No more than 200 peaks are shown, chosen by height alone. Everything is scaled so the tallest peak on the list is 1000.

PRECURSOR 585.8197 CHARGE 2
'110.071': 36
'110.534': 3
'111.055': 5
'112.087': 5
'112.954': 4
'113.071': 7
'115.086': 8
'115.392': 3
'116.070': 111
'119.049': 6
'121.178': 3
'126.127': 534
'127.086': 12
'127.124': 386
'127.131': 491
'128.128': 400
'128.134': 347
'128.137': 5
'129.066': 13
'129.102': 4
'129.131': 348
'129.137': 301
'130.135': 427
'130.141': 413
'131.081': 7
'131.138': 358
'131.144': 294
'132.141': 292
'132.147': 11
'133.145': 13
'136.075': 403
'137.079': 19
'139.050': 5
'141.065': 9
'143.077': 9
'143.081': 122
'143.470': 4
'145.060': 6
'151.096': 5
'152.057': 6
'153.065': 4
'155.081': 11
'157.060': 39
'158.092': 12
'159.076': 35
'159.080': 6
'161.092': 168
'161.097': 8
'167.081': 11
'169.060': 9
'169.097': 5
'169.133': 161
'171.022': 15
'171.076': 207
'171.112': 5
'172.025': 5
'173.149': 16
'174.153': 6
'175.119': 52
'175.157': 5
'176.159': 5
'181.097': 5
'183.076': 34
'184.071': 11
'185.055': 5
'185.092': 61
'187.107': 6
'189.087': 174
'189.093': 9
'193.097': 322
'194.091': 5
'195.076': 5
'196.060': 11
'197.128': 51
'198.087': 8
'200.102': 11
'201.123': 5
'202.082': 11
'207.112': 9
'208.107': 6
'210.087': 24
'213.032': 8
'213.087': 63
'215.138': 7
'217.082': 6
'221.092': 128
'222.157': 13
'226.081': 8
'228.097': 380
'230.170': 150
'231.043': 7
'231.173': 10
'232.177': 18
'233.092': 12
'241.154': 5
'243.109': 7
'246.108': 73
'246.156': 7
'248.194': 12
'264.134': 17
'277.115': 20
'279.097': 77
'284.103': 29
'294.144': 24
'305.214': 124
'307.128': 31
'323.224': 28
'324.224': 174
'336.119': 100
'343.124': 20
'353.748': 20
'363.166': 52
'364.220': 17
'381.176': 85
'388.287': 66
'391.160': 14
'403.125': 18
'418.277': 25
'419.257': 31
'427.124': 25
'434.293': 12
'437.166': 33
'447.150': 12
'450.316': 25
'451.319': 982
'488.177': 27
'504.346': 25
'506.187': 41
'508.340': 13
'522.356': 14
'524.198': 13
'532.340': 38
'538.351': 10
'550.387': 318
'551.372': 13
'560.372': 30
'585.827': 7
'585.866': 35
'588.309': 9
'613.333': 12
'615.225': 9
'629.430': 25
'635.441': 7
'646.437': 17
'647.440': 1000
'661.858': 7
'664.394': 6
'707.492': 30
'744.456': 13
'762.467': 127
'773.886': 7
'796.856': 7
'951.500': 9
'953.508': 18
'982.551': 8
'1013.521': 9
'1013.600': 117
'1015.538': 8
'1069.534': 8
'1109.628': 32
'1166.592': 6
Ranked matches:
- STGYDPVK[TMTpro] (high)
Modifications: a TMTpro tag on K8; Error: -0.4 ppm; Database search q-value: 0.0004; Source protein: SUMO-activating enzyme subunit 2 (Uba2, Q9Z1F9); Location: 246-253; Taxon: Mus musculus; Observed mass: 1169.625 Da; Order not fixed by the main ion series: S1-T2
Ion assignments:
mz,ion
126.13,tag reporter
127.12,tag reporter
127.13,tag reporter
128.13,tag reporter
128.13,tag reporter
128.14,tag reporter
129.13,tag reporter
129.14,tag reporter
130.14,tag reporter
130.14,tag reporter
131.08,internal TG-CO
131.14,tag reporter
131.14,tag reporter
132.14,tag reporter
132.15,tag reporter
133.15,tag reporter
136.08,immonium Y
137.08,immonium Y 13C
141.07,internal TG-H2O
159.08,internal TG
161.09,a2
169.13,internal PV-CO
171.08,b2-H2O
185.09,internal DP-CO
189.09,b2
193.10,internal GY-CO
197.13,internal PV
213.09,internal DP
221.09,internal GY
228.10,b3-H2O
246.11,b3
279.10,internal YD
305.21,intact tag
336.12,internal GYD
391.16,b4-H2O
434.29,y1-NH3
437.17,internal TGYD
451.32,y1
506.19,b5-H2O
524.20,b5
550.39,y2
629.43,y3-H2O
647.44,y3
744.46,y4-H2O
762.47,y4
982.55,y6

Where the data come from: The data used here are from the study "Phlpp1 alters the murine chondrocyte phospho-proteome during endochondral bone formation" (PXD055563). Organism(s): Mus musculus. Sample details: material: chondrocytes; extract: total protein (unenriched); fraction: 02. Enzymatic digestion was performed using trypsin. Acquired on Orbitrap Fusion Lumos.